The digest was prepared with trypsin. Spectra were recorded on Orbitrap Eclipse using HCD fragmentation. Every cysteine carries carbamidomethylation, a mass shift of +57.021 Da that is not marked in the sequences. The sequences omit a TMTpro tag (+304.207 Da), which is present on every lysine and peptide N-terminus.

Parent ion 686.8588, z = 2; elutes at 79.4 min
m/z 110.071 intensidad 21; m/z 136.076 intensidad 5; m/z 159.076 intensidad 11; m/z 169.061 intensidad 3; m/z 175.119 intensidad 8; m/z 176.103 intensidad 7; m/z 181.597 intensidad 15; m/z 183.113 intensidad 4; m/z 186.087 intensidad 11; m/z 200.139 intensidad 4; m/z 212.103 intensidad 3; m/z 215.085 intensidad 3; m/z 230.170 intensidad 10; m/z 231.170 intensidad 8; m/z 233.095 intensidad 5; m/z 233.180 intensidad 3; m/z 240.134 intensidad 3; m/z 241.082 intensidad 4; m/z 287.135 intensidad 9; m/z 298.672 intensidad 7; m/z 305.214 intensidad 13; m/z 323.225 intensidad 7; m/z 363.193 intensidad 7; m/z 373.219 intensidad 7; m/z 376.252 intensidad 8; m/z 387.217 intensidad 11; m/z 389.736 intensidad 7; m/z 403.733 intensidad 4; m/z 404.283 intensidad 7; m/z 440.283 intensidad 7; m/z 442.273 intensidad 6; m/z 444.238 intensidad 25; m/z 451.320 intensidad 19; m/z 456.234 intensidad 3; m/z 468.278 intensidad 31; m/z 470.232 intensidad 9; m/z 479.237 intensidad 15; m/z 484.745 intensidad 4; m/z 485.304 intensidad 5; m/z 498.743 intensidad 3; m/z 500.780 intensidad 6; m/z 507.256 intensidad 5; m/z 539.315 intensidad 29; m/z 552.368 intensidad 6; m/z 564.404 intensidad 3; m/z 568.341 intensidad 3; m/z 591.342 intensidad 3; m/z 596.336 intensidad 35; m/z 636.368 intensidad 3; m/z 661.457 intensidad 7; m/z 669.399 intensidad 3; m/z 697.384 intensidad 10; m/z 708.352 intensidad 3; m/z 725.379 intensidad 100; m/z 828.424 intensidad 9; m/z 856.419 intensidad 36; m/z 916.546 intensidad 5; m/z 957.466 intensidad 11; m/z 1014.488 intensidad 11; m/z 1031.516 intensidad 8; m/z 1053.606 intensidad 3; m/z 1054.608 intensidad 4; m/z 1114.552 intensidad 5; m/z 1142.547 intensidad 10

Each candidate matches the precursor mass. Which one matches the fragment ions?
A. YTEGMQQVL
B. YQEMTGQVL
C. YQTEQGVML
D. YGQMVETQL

Answer: B
Number of matched b and y ions: 4 for A, 8 for B, 3 for C and 1 for D.

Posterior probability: 99%
Interpreted peaks:
y_2 231.170
b_1 468.278
b_2 596.336
b_3 725.379
b_4 856.419
b_5 957.466
b_6 1014.488
b_7 1142.547
b_3-NH3 708.352
a_1 440.283
a_2 568.341
a_3 697.384
a_4 828.424
a_7 1114.552
TG internal 159.076
GQ internal 186.087
MT-H2O internal 215.085
MT internal 233.095
TGQ internal 287.135
imm(Y) 136.076
tag ion 305.214